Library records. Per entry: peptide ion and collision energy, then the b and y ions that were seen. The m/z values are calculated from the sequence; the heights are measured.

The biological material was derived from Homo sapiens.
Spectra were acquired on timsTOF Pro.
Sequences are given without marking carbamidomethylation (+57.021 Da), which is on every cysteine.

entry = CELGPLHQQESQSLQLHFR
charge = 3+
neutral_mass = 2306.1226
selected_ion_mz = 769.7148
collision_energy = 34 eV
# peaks
290.081:47 [b2]
322.187:41 [y2]
403.165:77 [b3]
407.240:65 [y6^2]
450.756:45 [y7^2]
459.246:66 [y3]
460.186:40 [b4]
514.785:31 [y8^2]
532.253:95 [b9^2]
558.301:64 [y9^2]
572.330:60 [y4]
596.774:23 [b10^2]
700.389:30 [y5]
704.320:32 [b12^2]
747.836:54 [b13^2]
750.881:40 [y12^2]
807.382:46 [b7]
813.473:41 [y6]
819.411:38 [y13^2]
868.407:20 [b15^2]
900.505:22 [y7]
924.479:31 [y15^2]
952.990:49 [y16^2]
993.479:71 [b17^2]
1009.532:100 [y17^2]
1028.564:49 [y8]
1074.053:34 [y18^2]
1115.596:41 [y9]
1192.542:19 [b10]
1244.638:8 [y10]
1372.697:40 [y11]
1407.632:45 [b12]

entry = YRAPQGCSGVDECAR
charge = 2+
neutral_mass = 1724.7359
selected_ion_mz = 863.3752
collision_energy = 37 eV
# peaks
391.209:69 [b3]
406.187:65 [y3]
535.229:79 [y4]
1076.494:19 [b10]
1110.430:100 [y10]
1191.521:35 [b11]
1320.564:75 [b12]